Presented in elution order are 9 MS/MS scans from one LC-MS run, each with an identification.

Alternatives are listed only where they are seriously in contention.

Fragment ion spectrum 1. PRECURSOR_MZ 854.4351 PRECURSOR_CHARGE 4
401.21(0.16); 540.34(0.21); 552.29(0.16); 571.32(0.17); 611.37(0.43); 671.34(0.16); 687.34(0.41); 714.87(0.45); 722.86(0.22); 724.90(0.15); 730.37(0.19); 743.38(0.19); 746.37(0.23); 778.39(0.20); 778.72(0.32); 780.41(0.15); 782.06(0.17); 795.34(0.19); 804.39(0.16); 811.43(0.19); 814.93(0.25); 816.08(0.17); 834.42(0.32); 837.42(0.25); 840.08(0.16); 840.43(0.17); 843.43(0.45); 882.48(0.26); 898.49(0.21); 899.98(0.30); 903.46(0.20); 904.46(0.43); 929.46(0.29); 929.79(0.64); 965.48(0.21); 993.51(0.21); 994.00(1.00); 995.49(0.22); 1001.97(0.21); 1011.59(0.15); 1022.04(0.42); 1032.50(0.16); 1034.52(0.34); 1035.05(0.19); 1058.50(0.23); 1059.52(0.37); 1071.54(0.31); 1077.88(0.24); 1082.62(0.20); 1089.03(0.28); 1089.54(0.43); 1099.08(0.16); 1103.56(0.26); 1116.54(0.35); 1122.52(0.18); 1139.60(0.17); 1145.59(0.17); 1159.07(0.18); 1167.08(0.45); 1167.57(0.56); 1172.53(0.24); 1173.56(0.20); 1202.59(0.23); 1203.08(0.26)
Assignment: IALELAGTELATNMGMLGALAGLTHAVTM[+15.9949]DGLDK (fairly high, 90%)
Chemical formula: C146H248N38O49S3
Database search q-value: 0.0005
Annotated peaks:
| m/z | ion |
|---|---|
| 965.48 | y9 |
| 687.34 | y13²⁺ |
| 722.86 | y14²⁺ |
| 814.93 | y16²⁺ |
| 843.43 | y17²⁺ |
| 899.98 | y18²⁺ |
| 994.00 | y20²⁺ |
| 1059.52 | y21²⁺ |
| 1116.54 | y22²⁺ |
| 1167.08 | y23²⁺ |
| 778.39 | y23³⁺ |
| 1202.59 | y24²⁺ |
| 540.34 | b5 |
| 611.37 | b6 |
| 898.49 | b9 |
| 1011.59 | b10 |
| 1082.62 | b11 |
| 811.43 | y17-CH4SO²⁺ |
| 834.42 | y17-H2O²⁺ |
| 778.72 | y23³⁺ 13C |

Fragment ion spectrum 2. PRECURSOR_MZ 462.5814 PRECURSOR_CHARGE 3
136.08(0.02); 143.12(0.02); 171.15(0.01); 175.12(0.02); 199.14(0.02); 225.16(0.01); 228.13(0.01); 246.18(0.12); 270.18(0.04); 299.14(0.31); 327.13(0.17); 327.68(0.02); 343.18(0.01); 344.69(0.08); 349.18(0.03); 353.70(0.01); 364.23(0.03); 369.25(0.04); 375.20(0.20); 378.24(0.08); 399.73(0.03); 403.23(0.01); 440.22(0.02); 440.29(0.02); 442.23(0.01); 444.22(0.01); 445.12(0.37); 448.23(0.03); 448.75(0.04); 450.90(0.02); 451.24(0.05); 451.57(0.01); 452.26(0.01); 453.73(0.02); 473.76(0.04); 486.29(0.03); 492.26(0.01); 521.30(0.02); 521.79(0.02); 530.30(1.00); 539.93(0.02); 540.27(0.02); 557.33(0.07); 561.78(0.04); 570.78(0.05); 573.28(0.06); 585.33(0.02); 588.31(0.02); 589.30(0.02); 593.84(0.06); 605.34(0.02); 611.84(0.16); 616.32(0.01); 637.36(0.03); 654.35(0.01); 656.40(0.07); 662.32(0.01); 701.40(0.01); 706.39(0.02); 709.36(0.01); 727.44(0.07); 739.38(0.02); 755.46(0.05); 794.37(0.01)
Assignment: YYIKENLSEVK (high, 98%)
Chemical formula: C64H100N14O20
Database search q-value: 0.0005
Annotated peaks:
| m/z | ion |
|---|---|
| 246.18 | y2 |
| 473.76 | y8²⁺ |
| 530.30 | y9²⁺ |
| 611.84 | y10²⁺ |
| 327.13 | b2 |
| 440.22 | b3 |
| 349.18 | b5²⁺ |
| 570.78 | b9²⁺ |
| 557.33 | y5-H2O |
| 521.30 | y9-H2O²⁺ |
| 521.79 | y9-NH3²⁺ |
| 794.37 | b6-NH3 |
| 561.78 | b9-H2O²⁺ |
| 299.14 | a2 |
| 228.13 | internal-NL |
| 136.08 | immonium Y |

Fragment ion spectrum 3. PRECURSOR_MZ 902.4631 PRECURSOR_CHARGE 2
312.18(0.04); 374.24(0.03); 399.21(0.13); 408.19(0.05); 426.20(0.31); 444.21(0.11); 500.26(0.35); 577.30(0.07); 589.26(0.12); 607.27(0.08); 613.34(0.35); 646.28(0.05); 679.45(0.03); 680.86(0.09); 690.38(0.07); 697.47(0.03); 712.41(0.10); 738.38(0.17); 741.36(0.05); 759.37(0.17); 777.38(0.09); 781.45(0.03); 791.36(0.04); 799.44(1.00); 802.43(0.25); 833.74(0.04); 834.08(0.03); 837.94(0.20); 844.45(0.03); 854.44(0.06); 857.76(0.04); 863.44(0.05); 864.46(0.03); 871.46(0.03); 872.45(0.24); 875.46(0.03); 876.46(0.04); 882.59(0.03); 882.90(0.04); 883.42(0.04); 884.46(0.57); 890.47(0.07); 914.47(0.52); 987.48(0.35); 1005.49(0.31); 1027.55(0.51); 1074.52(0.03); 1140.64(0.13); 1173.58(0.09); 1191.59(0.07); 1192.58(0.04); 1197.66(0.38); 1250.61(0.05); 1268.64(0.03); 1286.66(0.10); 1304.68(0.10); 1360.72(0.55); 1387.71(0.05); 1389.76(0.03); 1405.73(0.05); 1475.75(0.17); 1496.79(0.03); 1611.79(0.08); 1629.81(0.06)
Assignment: EAKDYGLIDSVITSHR (high, 99%)
Chemical formula: C78H126N22O27
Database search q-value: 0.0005
Annotated peaks:
| m/z | ion |
|---|---|
| 312.18 | y2 |
| 399.21 | y3 |
| 500.26 | y4 |
| 613.34 | y5 |
| 712.41 | y6 |
| 799.44 | y7 |
| 914.47 | y8 |
| 1027.55 | y9 |
| 1140.64 | y10 |
| 1197.66 | y11 |
| 1360.72 | y12 |
| 680.86 | y12²⁺ |
| 1475.75 | y13 |
| 738.38 | y13²⁺ |
| 802.43 | y14²⁺ |
| 837.94 | y15²⁺ |
| 444.21 | b4 |
| 607.27 | b5 |
| 777.38 | b7 |
| 890.47 | b8 |
| 1005.49 | b9 |
| 1191.59 | b11 |
| 1304.68 | b12 |
| 1405.73 | b13 |
| 1629.81 | b15 |
| 426.20 | b4-H2O |
| 589.26 | b5-H2O |
| 646.28 | b6-H2O |
| 759.37 | b7-H2O |
| 872.45 | b8-H2O |
| 987.48 | b9-H2O |
| 1173.58 | b11-H2O |
| 1286.66 | b12-H2O |
| 1387.71 | b13-H2O |
| 1611.79 | b15-H2O |

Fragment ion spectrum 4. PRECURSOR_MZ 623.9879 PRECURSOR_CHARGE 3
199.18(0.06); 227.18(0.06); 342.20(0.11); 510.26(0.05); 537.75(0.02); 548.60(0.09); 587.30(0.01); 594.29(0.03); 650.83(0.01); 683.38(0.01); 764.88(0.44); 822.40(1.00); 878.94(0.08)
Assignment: ILDPMIIGEEHYNVAR (fairly high, 90%)
Chemical formula: C83H132N22O25S
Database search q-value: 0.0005
Annotated peaks:
| m/z | ion |
|---|---|
| 537.75 | y9²⁺ |
| 594.29 | y10²⁺ |
| 650.83 | y11²⁺ |
| 764.88 | y13²⁺ |
| 510.26 | y13³⁺ |
| 822.40 | y14²⁺ |
| 548.60 | y14³⁺ |
| 878.94 | y15²⁺ |
| 227.18 | b2 |
| 342.20 | b3 |
| 683.38 | b6 |
| 199.18 | a2 |

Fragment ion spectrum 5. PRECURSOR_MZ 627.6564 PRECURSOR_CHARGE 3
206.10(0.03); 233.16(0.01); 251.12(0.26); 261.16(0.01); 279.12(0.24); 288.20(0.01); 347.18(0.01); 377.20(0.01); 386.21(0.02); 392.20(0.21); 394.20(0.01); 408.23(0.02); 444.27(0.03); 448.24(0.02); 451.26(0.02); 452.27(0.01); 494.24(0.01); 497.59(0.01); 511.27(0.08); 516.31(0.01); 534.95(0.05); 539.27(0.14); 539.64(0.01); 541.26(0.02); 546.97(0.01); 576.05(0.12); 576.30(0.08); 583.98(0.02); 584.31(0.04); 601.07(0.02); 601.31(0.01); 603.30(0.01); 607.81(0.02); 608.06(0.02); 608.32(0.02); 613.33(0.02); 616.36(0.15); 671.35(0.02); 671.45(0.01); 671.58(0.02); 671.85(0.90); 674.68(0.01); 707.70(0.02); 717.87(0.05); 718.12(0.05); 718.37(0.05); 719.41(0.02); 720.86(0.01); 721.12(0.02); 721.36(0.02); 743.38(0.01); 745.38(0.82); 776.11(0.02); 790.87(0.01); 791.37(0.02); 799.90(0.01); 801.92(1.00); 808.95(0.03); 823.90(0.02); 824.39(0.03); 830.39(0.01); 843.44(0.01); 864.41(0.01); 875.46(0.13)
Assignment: MFIFPENDGSKVEIVR (fairly high, 90%)
Chemical formula: C85H133N21O25S
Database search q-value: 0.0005
Annotated peaks:
| m/z | ion |
|---|---|
| 516.31 | y4 |
| 444.27 | y8²⁺ |
| 671.85 | y12²⁺ |
| 745.38 | y13²⁺ |
| 801.92 | y14²⁺ |
| 534.95 | y14³⁺ |
| 875.46 | y15²⁺ |
| 583.98 | y15³⁺ |
| 279.12 | b2 |
| 392.20 | b3 |
| 539.27 | b4 |
| 251.12 | a2 |
| 511.27 | a4 |
| 233.16 | internal-FI-CO |
| 261.16 | internal-FI |
| 408.23 | internal-FIF |
| 584.31 | y15³⁺ 13C |

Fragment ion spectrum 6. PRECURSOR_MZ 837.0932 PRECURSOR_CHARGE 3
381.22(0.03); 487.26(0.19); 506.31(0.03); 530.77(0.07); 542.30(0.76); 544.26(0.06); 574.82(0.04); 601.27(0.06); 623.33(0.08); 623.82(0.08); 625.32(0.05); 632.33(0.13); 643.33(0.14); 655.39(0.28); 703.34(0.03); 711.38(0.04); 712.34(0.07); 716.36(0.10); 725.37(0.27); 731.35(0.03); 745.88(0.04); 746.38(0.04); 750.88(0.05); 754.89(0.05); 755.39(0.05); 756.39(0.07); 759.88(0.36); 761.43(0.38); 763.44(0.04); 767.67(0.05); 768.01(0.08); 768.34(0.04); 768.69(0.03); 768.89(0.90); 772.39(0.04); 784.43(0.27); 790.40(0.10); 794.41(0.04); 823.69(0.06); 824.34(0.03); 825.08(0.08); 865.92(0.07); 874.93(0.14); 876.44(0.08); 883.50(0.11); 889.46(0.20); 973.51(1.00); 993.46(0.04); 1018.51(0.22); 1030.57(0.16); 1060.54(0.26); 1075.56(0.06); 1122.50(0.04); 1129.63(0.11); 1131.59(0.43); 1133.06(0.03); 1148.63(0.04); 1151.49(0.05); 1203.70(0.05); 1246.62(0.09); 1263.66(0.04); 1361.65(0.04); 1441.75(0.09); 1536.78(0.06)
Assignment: EIHGEKIDIIDWSPDPGTFIAR (fairly high, 90%)
Chemical formula: C114H173N29O35
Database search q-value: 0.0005
Annotated peaks:
| m/z | ion |
|---|---|
| 506.31 | y4 |
| 761.43 | y7 |
| 381.22 | y7²⁺ |
| 876.44 | y8 |
| 973.51 | y9 |
| 487.26 | y9²⁺ |
| 1060.54 | y10 |
| 530.77 | y10²⁺ |
| 1246.62 | y11 |
| 623.82 | y11²⁺ |
| 1361.65 | y12 |
| 794.41 | y14²⁺ |
| 756.39 | y20³⁺ |
| 1148.63 | b10 |
| 574.82 | b10²⁺ |
| 1263.66 | b11 |
| 632.33 | b11²⁺ |
| 725.37 | b12²⁺ |
| 1536.78 | b13 |
| 768.89 | b13²⁺ |
| 874.93 | b15²⁺ |
| 1018.51 | b9-NH3 |
| 1131.59 | b10-NH3 |
| 623.33 | b11-H2O²⁺ |
| 716.36 | b12-H2O²⁺ |
| 759.88 | b13-H2O²⁺ |
| 865.92 | b15-H2O²⁺ |

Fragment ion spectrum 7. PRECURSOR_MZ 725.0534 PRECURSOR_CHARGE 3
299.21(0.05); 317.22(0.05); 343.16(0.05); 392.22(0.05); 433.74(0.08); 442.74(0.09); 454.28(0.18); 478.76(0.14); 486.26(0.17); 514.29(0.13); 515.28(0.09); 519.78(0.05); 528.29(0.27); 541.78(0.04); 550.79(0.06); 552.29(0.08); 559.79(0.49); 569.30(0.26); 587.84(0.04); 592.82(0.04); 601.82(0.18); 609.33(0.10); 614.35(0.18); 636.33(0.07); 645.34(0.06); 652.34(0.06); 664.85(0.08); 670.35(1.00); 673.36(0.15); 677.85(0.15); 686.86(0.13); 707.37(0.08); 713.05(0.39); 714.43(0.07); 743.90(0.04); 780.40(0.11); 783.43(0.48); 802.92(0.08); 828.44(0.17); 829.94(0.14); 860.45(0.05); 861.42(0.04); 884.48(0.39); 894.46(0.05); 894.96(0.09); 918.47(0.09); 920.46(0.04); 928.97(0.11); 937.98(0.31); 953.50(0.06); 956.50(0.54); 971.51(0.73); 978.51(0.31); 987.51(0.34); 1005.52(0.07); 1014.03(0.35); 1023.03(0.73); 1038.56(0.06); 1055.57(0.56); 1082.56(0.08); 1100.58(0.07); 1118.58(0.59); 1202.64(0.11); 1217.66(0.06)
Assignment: KAVSEVVDQVFSTITDHVAK (high, 99%)
Chemical formula: C96H157N25O32
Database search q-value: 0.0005
Annotated peaks:
| m/z | ion |
|---|---|
| 317.22 | y3 |
| 454.28 | y4 |
| 569.30 | y5 |
| 670.35 | y6 |
| 783.43 | y7 |
| 392.22 | y7²⁺ |
| 884.48 | y8 |
| 442.74 | y8²⁺ |
| 971.51 | y9 |
| 486.26 | y9²⁺ |
| 1118.58 | y10 |
| 559.79 | y10²⁺ |
| 1217.66 | y11 |
| 609.33 | y11²⁺ |
| 673.36 | y12²⁺ |
| 780.40 | y14²⁺ |
| 829.94 | y15²⁺ |
| 894.46 | y16²⁺ |
| 937.98 | y17²⁺ |
| 987.51 | y18²⁺ |
| 1023.03 | y19²⁺ |
| 299.21 | b3 |
| 515.28 | b5 |
| 614.35 | b6 |
| 828.44 | b8 |
| 956.50 | b9 |
| 478.76 | b9²⁺ |
| 1055.57 | b10 |
| 528.29 | b10²⁺ |
| 1202.64 | b11 |
| 601.82 | b11²⁺ |
| 645.34 | b12²⁺ |
| 802.92 | b15²⁺ |
| 860.45 | b16²⁺ |
| 928.97 | b17²⁺ |
| 978.51 | b18²⁺ |
| 1014.03 | b19²⁺ |
| 652.34 | y6-H2O |
| 433.74 | y8-H2O²⁺ |
| 953.50 | y9-H2O |
| 1100.58 | y10-H2O |
| 550.79 | y10-H2O²⁺ |
| 664.85 | y12-NH3²⁺ |
| 519.78 | b10-NH3²⁺ |
| 592.82 | b11-H2O²⁺ |
| 636.33 | b12-H2O²⁺ |
| 686.86 | b13-H2O²⁺ |
| 920.46 | b17-NH3²⁺ |
| 1005.52 | b19-NH3²⁺ |
| 343.16 | internal-VDQ |
| 894.96 | y16²⁺ 13C |

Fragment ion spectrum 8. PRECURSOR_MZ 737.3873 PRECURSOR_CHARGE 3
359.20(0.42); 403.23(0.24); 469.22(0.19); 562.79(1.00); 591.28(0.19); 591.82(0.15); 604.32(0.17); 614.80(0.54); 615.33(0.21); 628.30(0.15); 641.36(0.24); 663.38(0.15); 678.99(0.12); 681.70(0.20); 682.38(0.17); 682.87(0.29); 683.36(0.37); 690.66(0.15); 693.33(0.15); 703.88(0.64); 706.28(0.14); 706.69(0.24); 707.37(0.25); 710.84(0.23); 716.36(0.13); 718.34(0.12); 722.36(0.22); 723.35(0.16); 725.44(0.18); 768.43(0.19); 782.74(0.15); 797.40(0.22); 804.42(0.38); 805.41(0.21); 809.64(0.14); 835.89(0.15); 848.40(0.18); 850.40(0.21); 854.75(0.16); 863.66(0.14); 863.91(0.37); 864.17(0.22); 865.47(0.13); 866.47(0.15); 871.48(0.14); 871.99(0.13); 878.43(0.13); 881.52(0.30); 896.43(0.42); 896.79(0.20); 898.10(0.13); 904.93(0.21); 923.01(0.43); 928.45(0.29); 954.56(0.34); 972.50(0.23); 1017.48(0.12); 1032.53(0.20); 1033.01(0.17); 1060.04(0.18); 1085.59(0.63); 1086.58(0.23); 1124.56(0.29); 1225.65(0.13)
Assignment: VALLITDVEMPVMDGYTLTK with an M+1 precursor (fairly high, 85%)
Chemical formula: C99H165N21O31S2
Annotated peaks:
| m/z | ion |
|---|---|
| 682.38 | y6 |
| 797.40 | y7 |
| 928.45 | y8 |
| 1124.56 | y10 |
| 562.79 | y10²⁺ |
| 628.30 | y11²⁺ |
| 850.40 | y15²⁺ |
| 954.56 | b9 |
| 1085.59 | b10 |

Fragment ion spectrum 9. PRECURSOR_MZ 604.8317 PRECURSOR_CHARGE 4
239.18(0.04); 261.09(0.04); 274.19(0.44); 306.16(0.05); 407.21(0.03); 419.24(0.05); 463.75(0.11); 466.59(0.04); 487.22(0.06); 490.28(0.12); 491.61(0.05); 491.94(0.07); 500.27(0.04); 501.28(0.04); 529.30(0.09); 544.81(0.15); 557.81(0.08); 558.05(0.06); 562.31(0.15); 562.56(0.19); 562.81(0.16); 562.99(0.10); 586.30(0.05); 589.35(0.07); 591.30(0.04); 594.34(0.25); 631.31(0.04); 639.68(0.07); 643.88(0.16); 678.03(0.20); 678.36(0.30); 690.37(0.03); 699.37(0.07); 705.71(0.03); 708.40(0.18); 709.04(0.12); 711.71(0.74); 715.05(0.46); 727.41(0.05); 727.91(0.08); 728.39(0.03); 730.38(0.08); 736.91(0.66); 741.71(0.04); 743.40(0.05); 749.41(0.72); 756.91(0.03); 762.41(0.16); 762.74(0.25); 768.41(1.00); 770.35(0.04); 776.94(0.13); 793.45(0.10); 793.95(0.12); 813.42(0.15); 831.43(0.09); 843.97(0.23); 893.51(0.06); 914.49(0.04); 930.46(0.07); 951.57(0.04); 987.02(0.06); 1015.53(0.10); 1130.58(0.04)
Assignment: IGLTDMVTLGEVVSDAIKGKDVR (high, 99%)
Chemical formula: C104H182N28O35S
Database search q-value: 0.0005
Annotated peaks:
| m/z | ion |
|---|---|
| 274.19 | y2 |
| 501.28 | y9²⁺ |
| 544.81 | y10²⁺ |
| 594.34 | y11²⁺ |
| 643.88 | y12²⁺ |
| 708.40 | y13²⁺ |
| 736.91 | y14²⁺ |
| 491.61 | y14³⁺ |
| 793.45 | y15²⁺ |
| 529.30 | y15³⁺ |
| 843.97 | y16²⁺ |
| 893.51 | y17²⁺ |
| 639.68 | y18³⁺ |
| 678.03 | y19³⁺ |
| 711.71 | y20³⁺ |
| 749.41 | y21³⁺ |
| 562.31 | y21⁴⁺ |
| 768.41 | y22³⁺ |
| 500.27 | b5 |
| 631.31 | b6 |
| 730.38 | b7 |
| 831.43 | b8 |
| 1130.58 | b11 |
| 715.05 | b21³⁺ |
| 727.91 | y14-H2O²⁺ |
| 728.39 | y14-NH3²⁺ |
| 813.42 | b8-H2O |
| 491.94 | y14³⁺ 13C |
| 562.56 | y21⁴⁺ 13C |
| 562.81 | y21⁴⁺ 13C2 |
| 678.36 | y19³⁺ 13C |
| 793.95 | y15²⁺ 13C |

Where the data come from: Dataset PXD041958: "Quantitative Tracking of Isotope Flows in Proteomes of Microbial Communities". Chemoautotrophic acid mine drainage biofilms grown in laboratory bioreactors with (15NH4)2SO4 as nitrogen source; whole-cell protein extract digested and analysed by LC-MS/MS on an LTQ Orbitrap Velos with Orbitrap MS2. Conditions of this sample: organism: acid mine drainage microbial community; material: biofilm; time: time point 0; setting: laboratory bioreactor, 40 °C, aerobic. Protease for the digest: trypsin. The instrument in this experiment was LTQ Orbitrap Velos; ions were fragmented by CID.